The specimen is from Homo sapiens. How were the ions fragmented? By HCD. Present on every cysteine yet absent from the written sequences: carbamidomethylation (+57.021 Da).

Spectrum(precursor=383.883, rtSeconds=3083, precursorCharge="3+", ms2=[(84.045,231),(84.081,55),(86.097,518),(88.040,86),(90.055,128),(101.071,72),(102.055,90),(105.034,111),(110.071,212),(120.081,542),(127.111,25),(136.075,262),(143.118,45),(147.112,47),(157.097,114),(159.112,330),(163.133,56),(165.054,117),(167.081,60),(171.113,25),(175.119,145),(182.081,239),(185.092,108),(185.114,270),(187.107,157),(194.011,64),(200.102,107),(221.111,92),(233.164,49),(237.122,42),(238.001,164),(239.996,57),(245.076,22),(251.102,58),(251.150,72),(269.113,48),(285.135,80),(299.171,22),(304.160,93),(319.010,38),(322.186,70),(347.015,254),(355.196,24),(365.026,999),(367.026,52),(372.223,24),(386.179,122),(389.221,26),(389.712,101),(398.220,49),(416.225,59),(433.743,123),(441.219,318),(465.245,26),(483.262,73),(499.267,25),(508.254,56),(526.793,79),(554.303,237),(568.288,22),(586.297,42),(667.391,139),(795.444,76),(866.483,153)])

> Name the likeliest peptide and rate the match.
PSVAQLLHER
Est. probability: 0.99

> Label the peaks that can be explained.
imm(E-H2O) 84.045, imm(L/I) 86.097, imm(Q) 101.071, imm(E) 102.055, imm(H) 110.071, a2 157.097, b2-H2O 167.081, y1 175.119, b2 185.092, y3²⁺ 221.111, int. VAQ 299.171, y2 304.160, b4 355.196, y6-H2O²⁺ 389.221, y6-NH3²⁺ 389.712, y6²⁺ 398.220, y7²⁺ 433.743, y3 441.219, b5-H2O 465.245, y9²⁺ 526.793, y4 554.303, y5 667.391, y6 795.444, y7 866.483